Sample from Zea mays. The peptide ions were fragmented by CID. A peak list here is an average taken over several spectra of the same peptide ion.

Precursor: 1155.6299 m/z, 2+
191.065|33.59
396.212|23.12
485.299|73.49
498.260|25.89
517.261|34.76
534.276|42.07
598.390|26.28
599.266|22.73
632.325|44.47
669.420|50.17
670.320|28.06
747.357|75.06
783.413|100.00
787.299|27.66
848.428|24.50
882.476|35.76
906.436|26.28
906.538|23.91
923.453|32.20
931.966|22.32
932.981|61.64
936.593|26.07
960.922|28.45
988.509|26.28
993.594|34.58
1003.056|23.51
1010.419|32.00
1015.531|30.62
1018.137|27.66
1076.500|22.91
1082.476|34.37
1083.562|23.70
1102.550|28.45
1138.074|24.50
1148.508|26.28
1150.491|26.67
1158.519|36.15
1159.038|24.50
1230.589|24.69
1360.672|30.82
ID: SFAAVGVDPAVM[Oxidation]GVGPAVAIPAAVK, probability 90%
Modified residues: oxidation on M12 | Order not shown by the fragments: S1-A3, A4-V7, P9-V14, P16-V18, P21-K25
Ions assigned: {"485.299": "y5", "598.390": "y6", "632.325": "b7", "669.420": "y7", "747.357": "b8", "936.593": "y10", "993.594": "y11", "1003.056": "y22^2+"}